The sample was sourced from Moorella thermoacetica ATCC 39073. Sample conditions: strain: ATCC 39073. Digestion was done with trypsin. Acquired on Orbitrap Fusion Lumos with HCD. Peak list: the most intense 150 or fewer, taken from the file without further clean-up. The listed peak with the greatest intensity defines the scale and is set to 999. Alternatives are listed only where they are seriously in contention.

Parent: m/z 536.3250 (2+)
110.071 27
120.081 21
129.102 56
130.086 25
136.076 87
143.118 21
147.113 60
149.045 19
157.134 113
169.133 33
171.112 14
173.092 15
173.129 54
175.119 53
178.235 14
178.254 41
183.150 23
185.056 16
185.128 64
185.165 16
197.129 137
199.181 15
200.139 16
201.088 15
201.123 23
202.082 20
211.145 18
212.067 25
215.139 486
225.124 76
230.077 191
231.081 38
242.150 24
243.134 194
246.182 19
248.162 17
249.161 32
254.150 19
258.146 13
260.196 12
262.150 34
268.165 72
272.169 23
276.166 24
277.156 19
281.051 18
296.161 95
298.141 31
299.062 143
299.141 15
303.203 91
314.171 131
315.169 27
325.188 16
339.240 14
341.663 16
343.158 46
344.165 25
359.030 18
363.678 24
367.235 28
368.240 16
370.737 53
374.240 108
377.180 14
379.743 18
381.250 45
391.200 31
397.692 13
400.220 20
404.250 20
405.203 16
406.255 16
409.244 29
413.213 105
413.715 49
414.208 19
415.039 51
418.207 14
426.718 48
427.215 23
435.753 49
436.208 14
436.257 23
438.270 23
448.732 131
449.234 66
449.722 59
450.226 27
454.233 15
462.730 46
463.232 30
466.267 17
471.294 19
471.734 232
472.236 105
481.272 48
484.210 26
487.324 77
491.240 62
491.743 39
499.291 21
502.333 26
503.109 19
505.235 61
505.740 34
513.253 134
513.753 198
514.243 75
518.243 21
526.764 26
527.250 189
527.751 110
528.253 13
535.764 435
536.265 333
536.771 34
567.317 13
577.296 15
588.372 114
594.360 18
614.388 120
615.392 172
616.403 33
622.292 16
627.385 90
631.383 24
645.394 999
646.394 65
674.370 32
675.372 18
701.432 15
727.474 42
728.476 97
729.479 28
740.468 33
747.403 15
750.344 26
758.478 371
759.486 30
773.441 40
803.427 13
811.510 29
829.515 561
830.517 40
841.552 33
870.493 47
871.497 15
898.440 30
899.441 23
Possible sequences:
1. ELALGTIAGVK: 0.99
Theoretical neutral mass: 1070.6336 Da | Intensity explained: 42% | Bonds covered: 9 of 10 | Measured neutral mass: 1070.635 Da
Annotation: 147.11 = y1, 246.18 = y2, 303.20 = y3, 374.24 = y4, 487.32 = y5, 588.37 = y6, 645.39 = y7, 758.48 = y8, 379.74 = y8^2, 829.52 = y9, 243.13 = b2, 314.17 = b3, 129.10 = y1-18, 130.09 = y1-17, 627.39 = y7-18, 740.47 = y8-18, 370.74 = y8-18^2, 811.51 = y9-18, 406.26 = y9-18^2, 225.12 = b2-18, 296.16 = b3-18, 409.24 = b4-18, 466.27 = b5-18, 567.32 = b6-18, 215.14 = a2, 143.12 = internal LG-28, 157.13 = internal LA-28, 171.11 = internal LG, 185.13 = internal LA, 242.15 = internal ALG, 646.39 = y7+i, 759.49 = y8+i, 830.52 = y9+i